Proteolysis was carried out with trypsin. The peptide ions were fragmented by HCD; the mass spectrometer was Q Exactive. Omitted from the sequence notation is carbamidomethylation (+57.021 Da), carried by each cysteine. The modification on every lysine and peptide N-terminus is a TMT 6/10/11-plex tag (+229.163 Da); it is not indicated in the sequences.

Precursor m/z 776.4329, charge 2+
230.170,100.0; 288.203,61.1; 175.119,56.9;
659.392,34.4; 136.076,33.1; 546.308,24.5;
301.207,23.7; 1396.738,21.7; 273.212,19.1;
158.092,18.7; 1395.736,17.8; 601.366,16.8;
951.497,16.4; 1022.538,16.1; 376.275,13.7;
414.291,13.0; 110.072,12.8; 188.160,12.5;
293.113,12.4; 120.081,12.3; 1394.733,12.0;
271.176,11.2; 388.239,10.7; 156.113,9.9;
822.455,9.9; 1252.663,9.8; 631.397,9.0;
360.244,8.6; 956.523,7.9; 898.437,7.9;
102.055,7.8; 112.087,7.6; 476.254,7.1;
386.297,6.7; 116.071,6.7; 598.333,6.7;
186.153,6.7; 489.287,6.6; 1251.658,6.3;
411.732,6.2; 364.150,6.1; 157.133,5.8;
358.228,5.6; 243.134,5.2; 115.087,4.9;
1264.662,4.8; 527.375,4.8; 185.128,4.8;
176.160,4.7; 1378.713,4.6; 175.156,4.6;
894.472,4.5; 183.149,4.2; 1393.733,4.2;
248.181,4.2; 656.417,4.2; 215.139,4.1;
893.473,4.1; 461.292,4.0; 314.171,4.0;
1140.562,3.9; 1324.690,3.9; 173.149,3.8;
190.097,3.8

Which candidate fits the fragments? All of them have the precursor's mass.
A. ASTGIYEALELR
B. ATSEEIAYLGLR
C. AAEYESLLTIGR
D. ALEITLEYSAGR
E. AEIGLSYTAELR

ASTGIYEALELR, choice A. The counts of b and y ions that match are 14 for A, 6 for B, 3 for C, 5 for D and 5 for E.

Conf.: 99%
Peak identities:
- 102.06: imm(E)
- 112.09: imm(R-17)
- 136.08: imm(Y)
- 157.13: int AL-28
- 158.09: y1-17
- 175.12: y1
- 185.13: int AL
- 215.14: int LE-28
- 230.17: cleaved tag
- 243.13: int LE
- 271.18: y2-17
- 273.21: a1
- 288.20: y2
- 293.11: int YE
- 301.21: b1
- 314.17: int EAL
- 360.24: a2
- 364.15: int YEA
- 388.24: b2
- 461.29: a3
- 489.29: b3
- 546.31: b4
- 601.37: y5
- 631.40: a5
- 659.39: b5
- 822.46: b6
- 893.47: y7
- 894.47: y7 13C
- 951.50: b7
- 1022.54: b8
- 1251.66: y11
- 1264.66: b10